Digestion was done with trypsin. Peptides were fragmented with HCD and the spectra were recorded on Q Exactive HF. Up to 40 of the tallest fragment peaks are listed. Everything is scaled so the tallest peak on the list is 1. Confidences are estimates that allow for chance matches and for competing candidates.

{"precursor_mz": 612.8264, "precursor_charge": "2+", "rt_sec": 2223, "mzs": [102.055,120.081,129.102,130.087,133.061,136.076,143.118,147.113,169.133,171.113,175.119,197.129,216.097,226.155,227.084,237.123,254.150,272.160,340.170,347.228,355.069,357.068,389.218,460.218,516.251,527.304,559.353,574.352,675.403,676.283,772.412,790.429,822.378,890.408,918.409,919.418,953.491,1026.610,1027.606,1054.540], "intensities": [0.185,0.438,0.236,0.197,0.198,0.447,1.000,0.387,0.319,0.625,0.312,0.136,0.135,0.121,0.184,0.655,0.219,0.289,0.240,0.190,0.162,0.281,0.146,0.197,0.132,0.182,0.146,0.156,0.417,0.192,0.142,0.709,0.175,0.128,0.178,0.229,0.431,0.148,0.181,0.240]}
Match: GLTYDTGGLSLK (prob. 99%)
Modifications: none | Formula: C54H89N13O19 | Bonds covered: 7 of 11 | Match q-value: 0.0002 | Observed mass: 1223.638 Da
What each peak is: 129.102 -> y1-H2O, 130.087 -> y1-NH3, 136.076 -> immonium Y, 143.118 -> a2, 147.113 -> y1, 171.113 -> b2, 216.097 -> TGG internal, 254.150 -> b3-H2O, 272.160 -> b3, 347.228 -> y3, 574.352 -> y6, 675.403 -> y7, 772.412 -> y8-H2O, 790.429 -> y8, 953.491 -> y9, 1054.540 -> y10